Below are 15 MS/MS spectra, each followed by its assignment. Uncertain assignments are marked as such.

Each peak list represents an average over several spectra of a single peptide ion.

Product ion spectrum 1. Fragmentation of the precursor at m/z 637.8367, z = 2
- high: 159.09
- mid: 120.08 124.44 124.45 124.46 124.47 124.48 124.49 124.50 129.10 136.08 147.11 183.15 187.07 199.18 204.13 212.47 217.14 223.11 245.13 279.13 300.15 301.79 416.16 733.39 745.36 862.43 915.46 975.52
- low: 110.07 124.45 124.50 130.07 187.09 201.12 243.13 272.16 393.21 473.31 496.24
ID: ADILEMENLVK (confident, 99%)
Elemental formula: C55H95N13O19S
Share of listed intensity explained: 23%
Backbone bonds with an ion: 6 of 10
Source protein: Protein TraC (traC, P18004)
Taxon: Escherichia coli
Annotation: y1 +K = 147.11; y4 +NLV = 473.31; y6 +ME = 733.39; y7 +E = 862.43; y8 +L = 975.52; b2 +AD = 187.07; b3 +I = 300.15; y1-H2O = 129.10; a3 = 272.16

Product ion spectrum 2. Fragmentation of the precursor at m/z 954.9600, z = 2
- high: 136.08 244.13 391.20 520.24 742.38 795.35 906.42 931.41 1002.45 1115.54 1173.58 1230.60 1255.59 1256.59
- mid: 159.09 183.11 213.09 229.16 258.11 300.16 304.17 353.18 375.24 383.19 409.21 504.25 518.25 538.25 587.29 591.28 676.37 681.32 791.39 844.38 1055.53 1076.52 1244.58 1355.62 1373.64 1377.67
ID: ADIYDYIFNRNEFTK (possible, 60%)
Annotation: y8 = 1055.53; b3 +ADI = 300.16; b9 = 1115.54; Imm-Y = 136.08

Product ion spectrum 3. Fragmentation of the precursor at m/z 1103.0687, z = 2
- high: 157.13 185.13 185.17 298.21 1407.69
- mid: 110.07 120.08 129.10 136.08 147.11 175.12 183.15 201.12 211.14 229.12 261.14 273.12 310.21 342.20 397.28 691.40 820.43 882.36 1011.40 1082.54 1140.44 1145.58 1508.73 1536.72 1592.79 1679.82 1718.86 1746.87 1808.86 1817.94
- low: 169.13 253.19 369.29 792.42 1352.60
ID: AILVESGQPVEFDEPLVVIE, carrying a sodium ion in place of a proton (+21.982 Da) at an undetermined site (confident, 99%)
Source protein: Biotin carboxyl carrier protein of acetyl-CoA carboxylase (accB, P0ABD8)
Taxon: Escherichia coli
Annotation: y2 +IE = 261.14; y9 = 1082.54; y12 +PVE = 1407.69; y14 +GQ = 1592.79; y15 +S = 1679.82; y16 +E = 1808.86; b2 +AI = 185.13; b3 +L = 298.21; b4 +V = 397.28; b14 = 1536.72; b16 +PL = 1746.87; y3-H2O = 342.20; a2 = 157.13; a4 = 369.29; a14 = 1508.73; a16 = 1718.86; int PL-CO = 183.15; int VE-CO = 201.12; int PL = 211.14; int VE = 229.12; int SGQ = 273.12; int PLV = 310.21; Imm-F = 120.08

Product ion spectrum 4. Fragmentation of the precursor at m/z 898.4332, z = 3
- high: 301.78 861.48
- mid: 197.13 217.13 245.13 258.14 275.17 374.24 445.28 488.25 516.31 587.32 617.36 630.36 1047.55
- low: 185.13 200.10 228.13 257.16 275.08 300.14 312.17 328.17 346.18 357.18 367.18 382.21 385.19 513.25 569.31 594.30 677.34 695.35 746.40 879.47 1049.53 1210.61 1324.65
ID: AMPVNPWTIAQC[+57.0215]NYGEPFTAAVQK (probable, 90%)
Elemental formula: C121H181N31O35S2
Share of listed intensity explained: 76%
Backbone bonds with an ion: 11 of 23
Source protein: Imidazole glycerol phosphate synthase subunit HisH (hisH, P60595)
Taxon: Escherichia coli
Annotation: y2 +QK = 275.17; y3 +V = 374.24; y4 +A = 445.28; y5 +A = 516.31; y6 +T = 617.36; y8 +PF = 861.48; y10 +GE = 1047.55; y11 +Y = 1210.61; y12 +N = 1324.65; b3 +AMP = 300.14; b5 +VN = 513.25; y2-H2O = 257.16; y2-NH3 = 258.14; int IA = 185.13; int PV = 197.13; int AQ = 200.10; int PF-CO = 217.13; int VQ = 228.13; int PF = 245.13; int C[+57.0215]N = 275.08; int MPV = 328.17; int PFT = 346.18; int PWT-H2O = 367.18; int PWT = 385.19; int PFTAA = 488.25; int PWTIA = 569.31; int PFTAAV = 587.32; int PVNPW = 594.30; int PVNPWT = 695.35

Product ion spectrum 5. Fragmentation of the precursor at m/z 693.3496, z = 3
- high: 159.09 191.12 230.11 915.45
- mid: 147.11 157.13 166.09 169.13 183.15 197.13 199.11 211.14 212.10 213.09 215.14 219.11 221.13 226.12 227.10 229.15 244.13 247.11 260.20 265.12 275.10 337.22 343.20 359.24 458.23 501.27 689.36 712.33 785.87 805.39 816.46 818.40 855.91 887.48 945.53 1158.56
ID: ALWTFSTLGWPENTDALR (probable, 90%)
Elemental formula: C96H140N24O28
Share of listed intensity explained: 30%
Backbone bonds with an ion: 5 of 17
Source protein: Valine--tRNA ligase (valS, P07118)
Taxon: Escherichia coli
Annotation: y3 +ALR = 359.24; y6 +NTD = 689.36; y7 +E = 818.40; y8 +P = 915.45; y8++ = 458.23; y10 +GW = 1158.56; a2 = 157.13; Imm-W = 159.09

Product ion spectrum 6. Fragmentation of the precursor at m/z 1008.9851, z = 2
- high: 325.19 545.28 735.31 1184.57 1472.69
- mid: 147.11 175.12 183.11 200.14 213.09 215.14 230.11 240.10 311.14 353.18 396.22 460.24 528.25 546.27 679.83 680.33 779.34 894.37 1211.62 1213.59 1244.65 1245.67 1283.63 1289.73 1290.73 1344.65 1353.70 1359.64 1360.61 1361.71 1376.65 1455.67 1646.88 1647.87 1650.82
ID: AGLGYVHNSLSNMQPQVAM (possible, 60%)
Annotation: y5 = 545.28; b12 = 1213.59; b13 +M = 1344.65; b14 +Q = 1472.69; y5-NH3 = 528.25; b7-H2O = 680.33; b14-NH3 = 1455.67; int PQV = 325.19; int PQVA = 396.22

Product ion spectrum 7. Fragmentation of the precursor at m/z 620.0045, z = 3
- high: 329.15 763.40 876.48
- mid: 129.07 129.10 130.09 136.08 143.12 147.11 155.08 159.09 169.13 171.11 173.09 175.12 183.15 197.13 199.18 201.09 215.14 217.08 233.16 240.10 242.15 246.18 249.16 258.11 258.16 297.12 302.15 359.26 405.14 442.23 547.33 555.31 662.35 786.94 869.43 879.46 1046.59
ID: AEQLIEQGIITDGMIVK (confident, 99%)
Elemental formula: C81H140N20O27S
Share of listed intensity explained: 73%
Backbone bonds with an ion: 13 of 16
Source protein: Acetylglutamate kinase (argB, P0A6C8)
Taxon: Escherichia coli
Annotation: y1 +K = 147.11; y2 +V = 246.18; y3 +I = 359.26; y5 +GM = 547.33; y6 +D = 662.35; y7 +T = 763.40; y8 +I = 876.48; y10 +GI = 1046.59; b2 +AE = 201.09; b3 +Q = 329.15; b4 +L = 442.23; b5 +I = 555.31; b8 +EQG = 869.43; y1-H2O = 129.10; y1-NH3 = 130.09; a2 = 173.09; int GI-CO = 143.12; int GI = 171.11; int IT-H2O = 197.13; int IT = 215.14; int TD = 217.08; int EQ-H2O = 240.10; int QL = 242.15; int EQ = 258.11; int GMI = 302.15; int TDGM = 405.14

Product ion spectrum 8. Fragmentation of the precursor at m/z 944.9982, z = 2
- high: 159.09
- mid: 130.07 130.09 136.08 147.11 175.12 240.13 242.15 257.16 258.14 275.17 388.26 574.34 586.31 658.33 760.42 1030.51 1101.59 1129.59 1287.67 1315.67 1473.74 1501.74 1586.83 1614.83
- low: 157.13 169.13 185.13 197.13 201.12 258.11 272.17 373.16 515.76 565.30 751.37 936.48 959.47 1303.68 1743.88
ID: AMNLRPFEAVWWLQK (confident, 99%)
Elemental formula: C90H133N23O20S
Share of listed intensity explained: 82%
Backbone bonds with an ion: 8 of 14
Source protein: Trehalose-6-phosphate hydrolase (treC, P28904)
Taxon: Escherichia coli
Annotation: y1 +K = 147.11; y2 +Q = 275.17; y3 +L = 388.26; y4 +W = 574.34; y5 +W = 760.42; y10 = 1303.68; b5 = 586.31; b8 +PFE = 959.47; b9 +A = 1030.51; b9++ = 515.76; b10 +V = 1129.59; b10++ = 565.30; b11 +W = 1315.67; b11++ = 658.33; b12 +W = 1501.74; b12++ = 751.37; b13 +L = 1614.83; y1-NH3 = 130.09; y2-H2O = 257.16; y2-NH3 = 258.14; a10 = 1101.59; a11 = 1287.67; a12 = 1473.74; a13 = 1586.83; prec-NH3++ = 936.48; int LQ = 242.15; int WW = 373.16; Imm-W = 159.09

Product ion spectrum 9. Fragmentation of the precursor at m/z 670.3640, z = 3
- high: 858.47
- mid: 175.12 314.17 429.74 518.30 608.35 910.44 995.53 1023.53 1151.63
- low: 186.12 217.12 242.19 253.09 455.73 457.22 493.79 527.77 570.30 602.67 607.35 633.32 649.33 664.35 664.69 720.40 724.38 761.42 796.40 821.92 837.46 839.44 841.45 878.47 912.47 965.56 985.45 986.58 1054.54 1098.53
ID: ADNRLPENLKPKDITER (confident, 99%)
Elemental formula: C85H145N27O29
Share of listed intensity explained: 78%
Backbone bonds with an ion: 11 of 16
Source protein: Glucokinase (glk, P0A6V8)
Taxon: Escherichia coli
Annotation: y1 +R = 175.12; y4 +ITE = 518.30; y5 +D = 633.32; y6 +K = 761.42; y7 +P = 858.47; y7++ = 429.74; y8 +K = 986.58; y8++ = 493.79; y10++ +NL = 607.35; y12++ +PE = 720.40; y15+++ +NRL = 608.35; b4 = 457.22; b5 +L = 570.30; b7 +PE = 796.40; b8 +N = 910.44; b8++ = 455.73; b9 +L = 1023.53; b10 +K = 1151.63; y7-NH3 = 841.45; a9 = 995.53; prec-NH3+++ = 664.69; int LK = 242.19

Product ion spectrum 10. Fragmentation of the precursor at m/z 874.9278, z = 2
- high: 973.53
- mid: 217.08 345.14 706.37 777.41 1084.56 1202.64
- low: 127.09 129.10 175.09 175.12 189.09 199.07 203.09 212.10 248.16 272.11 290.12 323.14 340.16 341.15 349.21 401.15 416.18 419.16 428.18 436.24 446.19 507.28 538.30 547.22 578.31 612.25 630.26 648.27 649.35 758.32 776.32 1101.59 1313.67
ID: AMSEQTQPVAGAAASTTK (confident, 99%)
Elemental formula: C71H121N21O28S
Share of listed intensity explained: 87%
Backbone bonds with an ion: 14 of 17
Annotation: y2 +TK = 248.16; y3 +T = 349.21; y4 +S = 436.24; y5 +A = 507.28; y6 +A = 578.31; y7 +A = 649.35; y8 +G = 706.37; y9 +A = 777.41; y11 +PV = 973.53; y12 +Q = 1101.59; y13 +T = 1202.64; b2 +AM = 203.09; b3 +S = 290.12; b4 +E = 419.16; b5 +Q = 547.22; b6 +T = 648.27; b7 +Q = 776.32; y1-H2O = 129.10; y12-NH3 = 1084.56; y14-NH3 = 1313.67; b3-H2O = 272.11; b4-H2O = 401.15; b6-H2O = 630.26; b7-H2O = 758.32; a2 = 175.09; int ST = 189.09; int SE-H2O = 199.07; int SE = 217.08; int SEQ = 345.14; int SEQT = 446.19

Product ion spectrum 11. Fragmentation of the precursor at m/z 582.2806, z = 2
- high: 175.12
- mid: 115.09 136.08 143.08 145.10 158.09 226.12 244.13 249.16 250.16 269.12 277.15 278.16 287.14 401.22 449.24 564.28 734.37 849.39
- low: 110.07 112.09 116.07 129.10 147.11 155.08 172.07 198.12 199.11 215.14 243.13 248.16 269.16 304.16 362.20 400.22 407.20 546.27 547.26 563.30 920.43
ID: AATAN[+0.9840]GIDSNTK (confident, 99%)
Elemental formula: C46H78N14O21
Share of listed intensity explained: 23%
Backbone bonds with an ion: 8 of 11
Source protein: Long-chain fatty acid transport protein (fadL, P10384)
Taxon: Escherichia coli
Annotation: y1 +K = 147.11; y2 +T = 248.16; y3 +N = 362.20; y4 +S = 449.24; y7 +GID = 734.37; y8 +N[+0.9840] = 849.39; y9 +A = 920.43; b2 +AA = 143.08; b3 +T = 244.13; y1-H2O = 129.10; b3-H2O = 226.12; a2 = 115.09

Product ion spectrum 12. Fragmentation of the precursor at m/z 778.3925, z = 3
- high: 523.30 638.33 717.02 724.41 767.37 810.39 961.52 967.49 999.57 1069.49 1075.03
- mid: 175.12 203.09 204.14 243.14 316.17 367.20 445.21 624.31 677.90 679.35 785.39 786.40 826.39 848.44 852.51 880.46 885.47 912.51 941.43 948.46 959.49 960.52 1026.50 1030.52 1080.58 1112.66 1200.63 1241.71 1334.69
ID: ALPPEVQQMMQLSIEN[+0.9840]GYKR (probable, 90%)
Elemental formula: C101H165N27O32S2
Share of listed intensity explained: 36%
Backbone bonds with an ion: 9 of 19
Annotation: y1 +R = 175.12; y4 +GYK = 523.30; y5 +N[+0.9840] = 638.33; y6 +E = 767.37; y7 +I = 880.46; y8 +S = 967.49; y9 +L = 1080.58; y17++ = 1026.50; y18++ +P = 1075.03; y18+++ = 717.02; int PPEVQQ = 679.35

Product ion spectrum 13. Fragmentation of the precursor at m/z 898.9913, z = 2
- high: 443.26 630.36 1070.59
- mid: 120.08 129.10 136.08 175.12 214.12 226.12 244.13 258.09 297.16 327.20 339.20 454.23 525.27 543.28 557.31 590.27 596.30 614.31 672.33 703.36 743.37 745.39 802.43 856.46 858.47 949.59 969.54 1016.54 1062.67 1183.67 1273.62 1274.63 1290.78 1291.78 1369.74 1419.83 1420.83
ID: AATLADAITLLADNPQAK (confident, 99%)
Elemental formula: C78H133N21O27
Share of listed intensity explained: 48%
Backbone bonds with an ion: 11 of 17
Annotation: y4 = 443.26; y5 +N = 557.31; y6 +D = 672.33; y7 +A = 743.37; y8 +L = 856.46; y9 +L = 969.54; y10 +T = 1070.59; y11 +I = 1183.67; y13 +DA = 1369.74; b3 +AAT = 244.13; b6 +LAD = 543.28; b7 +A = 614.31; y1-H2O = 129.10; b3-H2O = 226.12; b4-H2O = 339.20; b6-H2O = 525.27; b7-H2O = 596.30; int PQA = 297.16

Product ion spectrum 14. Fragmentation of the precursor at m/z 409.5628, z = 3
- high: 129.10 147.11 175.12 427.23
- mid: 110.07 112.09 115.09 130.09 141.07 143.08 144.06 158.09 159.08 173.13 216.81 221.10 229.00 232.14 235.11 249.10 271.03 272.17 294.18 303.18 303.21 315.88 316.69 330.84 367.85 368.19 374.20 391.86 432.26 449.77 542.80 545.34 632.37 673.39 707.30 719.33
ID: AADAPKPTAEKK (probable, 90%)
Elemental formula: C53H91N15O18
Share of listed intensity explained: 32%
Backbone bonds with an ion: 4 of 11
Source protein: Cell division protein FtsN (ftsN, P29131)
Taxon: Escherichia coli
Annotation: y1 +K = 147.11; y6 = 673.39; y8++ +PK = 449.77; y10++ +DA = 542.80; b2 +AA = 143.08; y1-H2O = 129.10; y1-NH3 = 130.09; b8-NH3++ = 368.19; a2 = 115.09

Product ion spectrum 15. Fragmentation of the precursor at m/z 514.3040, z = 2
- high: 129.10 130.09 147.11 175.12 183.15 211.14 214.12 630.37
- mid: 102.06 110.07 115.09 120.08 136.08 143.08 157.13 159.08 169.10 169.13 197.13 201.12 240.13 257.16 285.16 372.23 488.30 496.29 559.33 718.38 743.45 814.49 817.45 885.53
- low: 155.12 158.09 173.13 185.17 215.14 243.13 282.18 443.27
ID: AAAALAAANKR (confident, 99%)
Elemental formula: C43H78N16O13
Share of listed intensity explained: 38%
Backbone bonds with an ion: 7 of 10
Source protein: Glycine--tRNA ligase beta subunit (glyS, P00961)
Taxon: Escherichia coli
Annotation: y1 +R = 175.12; y4 +ANK = 488.30; y5 +A = 559.33; y6 +A = 630.37; y7 +L = 743.45; y7++ = 372.23; y8 +A = 814.49; y9 +A = 885.53; y9++ = 443.27; b2 +AA = 143.08; b3 +A = 214.12; b4 +A = 285.16; y1-NH3 = 158.09; a2 = 115.09; a4 = 257.16

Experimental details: The sample originates from Escherichia coli. Precursor fragmentation: HCD.